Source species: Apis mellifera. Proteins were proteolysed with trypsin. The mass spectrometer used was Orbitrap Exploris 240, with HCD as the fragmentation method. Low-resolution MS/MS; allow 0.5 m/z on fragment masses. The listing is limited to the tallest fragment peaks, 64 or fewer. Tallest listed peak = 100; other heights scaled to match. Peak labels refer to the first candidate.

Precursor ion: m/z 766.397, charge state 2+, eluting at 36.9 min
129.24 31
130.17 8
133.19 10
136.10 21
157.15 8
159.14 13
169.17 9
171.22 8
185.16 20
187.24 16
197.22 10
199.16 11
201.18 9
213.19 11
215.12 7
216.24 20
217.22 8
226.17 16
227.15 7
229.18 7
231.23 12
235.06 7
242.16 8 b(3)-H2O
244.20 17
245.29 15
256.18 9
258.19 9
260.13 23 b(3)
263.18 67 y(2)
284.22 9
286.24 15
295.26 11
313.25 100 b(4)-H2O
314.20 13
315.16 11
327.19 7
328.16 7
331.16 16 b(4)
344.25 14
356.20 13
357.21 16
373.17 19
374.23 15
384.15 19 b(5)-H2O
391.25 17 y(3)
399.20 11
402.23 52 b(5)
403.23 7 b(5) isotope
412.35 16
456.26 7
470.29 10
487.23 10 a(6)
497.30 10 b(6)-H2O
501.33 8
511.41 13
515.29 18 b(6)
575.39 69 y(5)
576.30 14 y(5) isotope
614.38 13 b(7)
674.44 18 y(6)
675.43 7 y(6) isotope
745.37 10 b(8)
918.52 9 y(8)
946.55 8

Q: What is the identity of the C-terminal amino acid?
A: The residue is methionine (M).

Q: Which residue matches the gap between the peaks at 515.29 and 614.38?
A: Observed 99.09, residue mass 99.07, matched to valine (V).

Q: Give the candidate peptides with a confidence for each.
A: {"SGDAAIVMLVPSKPM(ox)": "99%"}

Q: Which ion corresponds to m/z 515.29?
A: The identity of the m/z 515.29 peak is b(6): the first 6 residues (SGDAAI), charge 1+.

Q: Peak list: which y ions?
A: y2, y3, y5, y6 and y8.

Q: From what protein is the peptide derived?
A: Elongation factor 1-alpha (544670, A0A7M7H3B9), residues 396 to 410; the same sequence is also encoded elsewhere (other genes: 1).

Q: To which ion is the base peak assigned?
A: For m/z 313.25, the assignment is b(4)-H2O: the first 4 residues (SGDA), charge 1+ after loss of water.